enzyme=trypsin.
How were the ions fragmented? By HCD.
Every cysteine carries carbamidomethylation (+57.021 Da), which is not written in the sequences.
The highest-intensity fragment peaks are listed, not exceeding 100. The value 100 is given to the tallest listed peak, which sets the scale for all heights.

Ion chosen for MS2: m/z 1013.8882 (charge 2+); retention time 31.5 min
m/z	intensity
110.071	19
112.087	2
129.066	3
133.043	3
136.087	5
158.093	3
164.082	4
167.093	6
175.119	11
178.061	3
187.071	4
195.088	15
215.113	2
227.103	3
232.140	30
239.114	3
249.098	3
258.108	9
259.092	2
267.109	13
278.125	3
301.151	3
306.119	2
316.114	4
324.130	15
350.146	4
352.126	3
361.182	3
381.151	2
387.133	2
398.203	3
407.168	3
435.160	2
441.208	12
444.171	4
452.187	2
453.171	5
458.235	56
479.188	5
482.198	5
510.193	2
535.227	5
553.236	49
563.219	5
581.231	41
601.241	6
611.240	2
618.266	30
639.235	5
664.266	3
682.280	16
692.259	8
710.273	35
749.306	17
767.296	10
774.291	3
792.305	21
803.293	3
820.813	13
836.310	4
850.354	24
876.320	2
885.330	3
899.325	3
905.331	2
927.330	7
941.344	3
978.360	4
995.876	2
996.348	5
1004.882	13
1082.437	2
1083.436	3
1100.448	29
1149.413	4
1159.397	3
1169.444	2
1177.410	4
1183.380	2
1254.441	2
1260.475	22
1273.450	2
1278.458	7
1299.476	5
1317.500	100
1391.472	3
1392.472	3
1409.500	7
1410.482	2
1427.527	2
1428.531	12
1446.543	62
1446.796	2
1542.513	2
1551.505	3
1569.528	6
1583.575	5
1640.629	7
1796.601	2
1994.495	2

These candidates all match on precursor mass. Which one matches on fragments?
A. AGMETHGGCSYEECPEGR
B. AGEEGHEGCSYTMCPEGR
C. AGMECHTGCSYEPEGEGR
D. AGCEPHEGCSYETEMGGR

Answer: B, AGEEGHEGCSYTMCPEGR.

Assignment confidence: 0.99
Interpreted peaks:
y11+	1317.500
y12+	1446.543
y4+	458.235
a6+	553.236
b6+	581.231
b7+	710.273
y5+	618.266
y2+	232.140
y9+	1100.448
y7+	850.354
y10+	1260.475
y13++	792.305
imm(H)	110.071
y6+	749.306
a7+	682.280
int. EGH	324.130
int. GH	195.088
y14++	820.813
int. HE	267.109
precursor-H2O++	1004.882
y4-NH3+	441.208
y12-H2O+	1428.531
y1+	175.119
b8+	767.296
b3+	258.108
b7-H2O+	692.259
b13+	1409.500
b12+	1278.458
b9+	927.330
y14+	1640.629
b14+	1569.528
int. GH-CO	167.093
y5-NH3+	601.241
int. EEGH	453.171
b6-H2O+	563.219
b10-H2O+	996.348
b11+	1177.410
y17++	978.360
int. GEE	316.114
b5+	444.171
int. GE	187.071
y1-NH3+	158.093
b2+	129.066
y15++	885.330
imm(C(cam))	133.043
a9+	899.325
int. PE	227.103
int. HE-CO	239.114
int. HE-H2O	249.098
y16-NH3++	941.344
y3+	361.182
y9-H2O+ isotope	1083.436
int. EE	259.092
y2-NH3+	215.113
int. GHEG	381.151
int. CPE	387.133
imm(R-NH3)	112.087
int. EGH-H2O	306.119
y9-H2O+	1082.437